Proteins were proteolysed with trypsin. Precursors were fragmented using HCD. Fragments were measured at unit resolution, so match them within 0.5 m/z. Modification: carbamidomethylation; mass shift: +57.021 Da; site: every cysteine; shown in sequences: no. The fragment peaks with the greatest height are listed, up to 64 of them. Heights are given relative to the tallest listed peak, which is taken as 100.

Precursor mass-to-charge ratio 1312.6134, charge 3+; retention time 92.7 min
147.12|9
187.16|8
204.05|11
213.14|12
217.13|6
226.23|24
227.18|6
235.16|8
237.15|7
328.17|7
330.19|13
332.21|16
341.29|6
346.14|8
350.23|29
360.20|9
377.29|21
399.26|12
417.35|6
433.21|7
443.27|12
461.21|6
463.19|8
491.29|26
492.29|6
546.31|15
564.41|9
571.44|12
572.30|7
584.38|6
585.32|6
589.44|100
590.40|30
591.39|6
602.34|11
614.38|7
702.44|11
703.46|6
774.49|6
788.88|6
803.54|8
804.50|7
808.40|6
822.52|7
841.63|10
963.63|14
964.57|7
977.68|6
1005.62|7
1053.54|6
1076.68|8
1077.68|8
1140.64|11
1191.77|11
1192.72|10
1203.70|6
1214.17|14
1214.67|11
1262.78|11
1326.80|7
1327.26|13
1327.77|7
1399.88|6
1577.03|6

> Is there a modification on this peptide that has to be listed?
None.

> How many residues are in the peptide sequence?
34 amino acid residues.

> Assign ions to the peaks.
147.12 [y1], 377.29 [y3], 589.44 [y5], 702.44 [y6], 803.54 [y7], 963.63 [y8], 1076.68 [y9], 1191.77 [y10], 1262.78 [y11], 1399.88 [y12], 1214.17 [y21++], 1326.80 [y23++], 235.16 [b2], 350.23 [b3], 564.41 [b5], 571.44 [y5-H2O], 332.21 [b3-H2O], 546.31 [b5-H2O], 774.49 [b7-H2O], 590.40 [y5 isotope], 703.46 [y6 isotope], 964.57 [y8 isotope], 1192.72 [y10 isotope]

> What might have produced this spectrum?
#1 FSDLTLDETYVPKPFDGESFTFHADICTLPDTEK (prob. 99%)

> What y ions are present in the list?
y1, y3, y5, y6, y7, y8, y9, y10, y11, y12, y21 and y23.

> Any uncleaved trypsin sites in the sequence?
None.

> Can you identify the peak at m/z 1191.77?
m/z 1191.77: y10, the last 10 residues (DICTLPDTEK), charge 1+.

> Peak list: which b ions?
b2, b3 and b5.